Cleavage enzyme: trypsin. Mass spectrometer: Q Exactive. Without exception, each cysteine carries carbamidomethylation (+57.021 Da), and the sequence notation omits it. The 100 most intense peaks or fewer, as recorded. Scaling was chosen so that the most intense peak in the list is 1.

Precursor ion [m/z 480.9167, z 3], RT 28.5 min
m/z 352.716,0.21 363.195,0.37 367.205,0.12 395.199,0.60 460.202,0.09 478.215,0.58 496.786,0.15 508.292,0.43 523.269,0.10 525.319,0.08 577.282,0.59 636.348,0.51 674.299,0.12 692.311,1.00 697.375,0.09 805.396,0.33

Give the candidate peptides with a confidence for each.
- GSHIIQIDVDTDK	99%

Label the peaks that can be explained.
478.215  y4
577.282  y5
692.311  y6
805.396  y7
508.292  b5
636.348  b6
460.202  y4-18
674.299  y6-18

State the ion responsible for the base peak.
That peak, m/z 692.311, is y6: the last 6 residues (DVDTDK), charge 1+.

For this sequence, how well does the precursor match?
The calculated m/z comes out at 480.9158, for an error of +1.8 ppm.